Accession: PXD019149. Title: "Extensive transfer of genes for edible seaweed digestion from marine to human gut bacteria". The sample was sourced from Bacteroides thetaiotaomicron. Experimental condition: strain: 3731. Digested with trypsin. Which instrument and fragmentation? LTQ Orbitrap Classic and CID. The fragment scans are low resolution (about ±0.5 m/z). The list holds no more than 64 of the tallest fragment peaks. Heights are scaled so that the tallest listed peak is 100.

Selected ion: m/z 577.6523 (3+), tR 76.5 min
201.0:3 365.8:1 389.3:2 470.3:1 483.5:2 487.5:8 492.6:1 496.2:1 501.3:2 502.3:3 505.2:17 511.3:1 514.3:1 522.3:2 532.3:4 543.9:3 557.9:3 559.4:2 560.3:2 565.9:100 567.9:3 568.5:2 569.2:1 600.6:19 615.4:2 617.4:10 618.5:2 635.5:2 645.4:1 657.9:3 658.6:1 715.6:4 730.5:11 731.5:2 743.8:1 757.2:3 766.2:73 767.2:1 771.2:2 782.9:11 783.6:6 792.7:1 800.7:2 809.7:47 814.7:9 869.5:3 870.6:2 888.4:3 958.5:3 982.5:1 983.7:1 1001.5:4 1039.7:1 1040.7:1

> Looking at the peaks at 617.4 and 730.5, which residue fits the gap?
With a residue mass of 113.1, leucine or isoleucine (L/I) matches the gap of 113.1.

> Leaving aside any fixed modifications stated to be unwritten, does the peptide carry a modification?
No, none to report.

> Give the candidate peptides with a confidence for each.
- ISTDDLKDIIDLIEK [high]

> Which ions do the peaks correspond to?
b(2) 201.0
y(4) 502.3
y(13)-H2O(3+) 505.2
b(5) 532.3
y(9)(2+) 543.9
b(10)(2+) 557.9
y(10)(2+) 600.6
b(11)(2+) 615.4
y(5) 617.4
y(5) 13C 618.5
y(11)(2+) 657.9
y(12)(2+) 715.6
y(6) 730.5
y(6) 13C 731.5
y(13)(2+) 766.2
y(14)(2+) 809.7
b(8) 888.4
y(8) 958.5
b(9) 1001.5

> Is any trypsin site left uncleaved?
1, after K7.

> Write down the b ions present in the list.
b2, b5, b8, b9, b10 and b11.

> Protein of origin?
BlaI/MecI/CopY family transcriptional regulator (DW011_22300, A0A0N7I9H1), residues 103 to 117 (not unique: other genes encoding it, 2).